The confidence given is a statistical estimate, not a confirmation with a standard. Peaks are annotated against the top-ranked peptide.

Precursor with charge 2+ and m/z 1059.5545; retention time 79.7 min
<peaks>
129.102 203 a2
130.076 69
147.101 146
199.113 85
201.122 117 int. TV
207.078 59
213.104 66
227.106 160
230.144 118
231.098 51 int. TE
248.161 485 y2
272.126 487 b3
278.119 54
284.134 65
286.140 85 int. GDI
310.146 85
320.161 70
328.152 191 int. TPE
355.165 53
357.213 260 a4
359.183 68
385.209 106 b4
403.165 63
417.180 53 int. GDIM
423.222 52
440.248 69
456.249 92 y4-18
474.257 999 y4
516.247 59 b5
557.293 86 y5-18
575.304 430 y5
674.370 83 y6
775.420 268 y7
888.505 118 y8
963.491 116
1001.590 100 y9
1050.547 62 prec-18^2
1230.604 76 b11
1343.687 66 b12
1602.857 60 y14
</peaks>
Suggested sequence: VGDIMTEENKLITVTPETK [0.99]
Modifications: none
Monoisotopic mass: 2117.0926 Da
Precursor mass error: +0.9 ppm
Intensity explained: 76%
Bonds covered: 10 of 18
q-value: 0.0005
Protein: CBS domain-containing protein (KY290_038323, A0ABQ7TYQ1)
Residues: 134-152
Neutral mass: 2117.094 Da
Order not fixed by the main ion series: V1-D3, T6-K10, P16-E17, T18-K19

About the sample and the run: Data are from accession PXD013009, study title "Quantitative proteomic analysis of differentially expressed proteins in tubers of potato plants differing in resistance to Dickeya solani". The origin of the sample is Solanum tuberosum. Sample conditions: material: tuber tissue. Protease for the digest: trypsin. Tandem mass spectra were obtained on Q Exactive.